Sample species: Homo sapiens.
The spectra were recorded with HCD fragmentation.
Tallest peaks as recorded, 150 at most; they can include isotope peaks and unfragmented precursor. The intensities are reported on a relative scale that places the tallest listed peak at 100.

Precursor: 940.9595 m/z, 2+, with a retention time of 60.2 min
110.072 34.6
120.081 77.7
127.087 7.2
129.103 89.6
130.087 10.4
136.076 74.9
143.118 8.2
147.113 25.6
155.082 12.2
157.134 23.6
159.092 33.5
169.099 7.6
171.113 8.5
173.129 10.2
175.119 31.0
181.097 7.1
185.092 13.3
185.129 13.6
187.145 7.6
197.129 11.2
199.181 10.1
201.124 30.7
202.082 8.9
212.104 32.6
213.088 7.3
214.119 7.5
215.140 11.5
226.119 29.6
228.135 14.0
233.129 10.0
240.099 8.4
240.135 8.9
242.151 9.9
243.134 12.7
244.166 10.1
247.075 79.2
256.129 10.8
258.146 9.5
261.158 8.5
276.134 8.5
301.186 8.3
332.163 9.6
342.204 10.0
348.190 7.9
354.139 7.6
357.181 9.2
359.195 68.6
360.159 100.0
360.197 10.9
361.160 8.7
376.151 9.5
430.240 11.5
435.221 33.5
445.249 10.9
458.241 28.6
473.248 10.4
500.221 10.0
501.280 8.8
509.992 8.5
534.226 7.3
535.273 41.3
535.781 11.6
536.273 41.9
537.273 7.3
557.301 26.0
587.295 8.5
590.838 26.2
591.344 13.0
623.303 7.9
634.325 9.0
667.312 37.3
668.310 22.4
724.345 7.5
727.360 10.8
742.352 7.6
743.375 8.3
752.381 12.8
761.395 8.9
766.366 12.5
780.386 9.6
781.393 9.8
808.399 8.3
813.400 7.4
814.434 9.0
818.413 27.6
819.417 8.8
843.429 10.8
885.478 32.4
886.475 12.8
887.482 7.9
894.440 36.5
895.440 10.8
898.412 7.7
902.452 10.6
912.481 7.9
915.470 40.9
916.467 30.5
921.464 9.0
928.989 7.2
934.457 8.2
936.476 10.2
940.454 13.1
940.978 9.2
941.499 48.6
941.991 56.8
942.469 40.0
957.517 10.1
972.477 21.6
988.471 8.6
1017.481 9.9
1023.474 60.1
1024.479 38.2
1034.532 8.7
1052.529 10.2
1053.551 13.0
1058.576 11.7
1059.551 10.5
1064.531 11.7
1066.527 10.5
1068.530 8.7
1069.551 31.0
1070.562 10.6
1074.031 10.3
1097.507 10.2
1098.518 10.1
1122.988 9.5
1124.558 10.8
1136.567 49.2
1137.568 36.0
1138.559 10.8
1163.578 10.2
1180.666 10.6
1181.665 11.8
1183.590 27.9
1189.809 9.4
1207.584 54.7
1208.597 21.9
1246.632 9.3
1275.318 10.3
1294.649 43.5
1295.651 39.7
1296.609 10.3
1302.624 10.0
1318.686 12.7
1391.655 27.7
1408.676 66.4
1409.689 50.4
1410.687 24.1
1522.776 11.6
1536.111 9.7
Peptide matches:
#1 MDILNSAIENLMTSSNK [confident]
Modifications: none; Formula: C77H133N21O29S2; Precursor error: +1.3 ppm; Explained intensity: 39%; Cleavages seen: 15 of 16; Taxon: Homo sapiens; Measured neutral mass: 1879.904 Da; Order not fixed by the main ion series: M1-D2
Peak identities: y1 = 147.113 | y2 = 261.158 | y3 = 348.190 | y4 = 435.221 | y5 = 536.273 | y6 = 667.312 | y7 = 780.386 | y8 = 894.440 | y9 = 1023.474 | y10 = 1136.567 | y11 = 1207.584 | y12 = 1294.649 | y13 = 1408.676 | y14 2+ = 761.395 | b2 = 247.075 | b3 = 360.159 | b4 = 473.248 | b5 = 587.295 | y1-H2O = 129.103 | y1-NH3 = 130.087 | y13-NH3 = 1391.655 | y14-H2O 2+ = 752.381 | b7-H2O = 727.360 | a3 = 332.163 | a4 = 445.249 | internal DIL = 342.204 | internal IEN = 357.181 | b3 isotope = 361.160 | y5 isotope = 537.273 | y6 isotope = 668.310 | y8 isotope = 895.440 | y9 isotope = 1024.479 | y10 isotope = 1137.568 | y11 isotope = 1208.597 | y12 isotope = 1295.651 | y13 isotope = 1409.689 | y13 2nd isotope = 1410.687